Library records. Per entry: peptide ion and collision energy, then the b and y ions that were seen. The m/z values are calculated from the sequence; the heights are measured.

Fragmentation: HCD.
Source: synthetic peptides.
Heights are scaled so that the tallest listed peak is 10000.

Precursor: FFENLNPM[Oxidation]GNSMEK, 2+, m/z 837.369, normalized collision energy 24
147.113  400 = y1
276.155  200 = y2
295.144  1700 = b2
424.187  1000 = b3
494.228  600 = y4
538.230  1100 = b4
608.271  500 = y5
625.779  200 = y11++
651.314  2000 = b5
665.292  1000 = y6
690.300  600 = y12++
765.357  1600 = b6
812.328  500 = y7
909.380  10000 = y8
1023.423  4700 = y9
1136.507  1100 = y10
1250.550  1400 = y11
1379.593  600 = y12

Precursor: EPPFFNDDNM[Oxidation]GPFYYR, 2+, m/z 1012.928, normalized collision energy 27
175.119  2700 = y1
227.103  1200 = b2
324.155  300 = b3
338.182  6099 = y2
471.224  200 = b4
501.246  4700 = y3
618.292  700 = b5
648.314  300 = y4
732.335  200 = b6
745.367  2700 = y5
777.820  1100 = y12++
802.388  6099 = y6
899.880  6499 = y14++
948.406  6699 = y15++
949.424  1801 = y7
1063.467  3401 = y8
1178.494  3101 = y9
1293.521  4199 = y10
1407.563  10000 = y11
1554.632  3201 = y12
1701.700  1000 = y13
1798.753  3401 = y14

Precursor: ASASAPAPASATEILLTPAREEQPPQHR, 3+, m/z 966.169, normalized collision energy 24
159.076  135 = b2
230.114  270 = b3
317.146  405 = b4
388.183  1216 = b5
556.273  270 = b7
1008.037  270 = y17++
1087.072  270 = y19++
1171.117  2703 = y21++
1206.635  405 = y22++
1255.161  10000 = y23++
1290.680  540 = y24++
1334.196  270 = y25++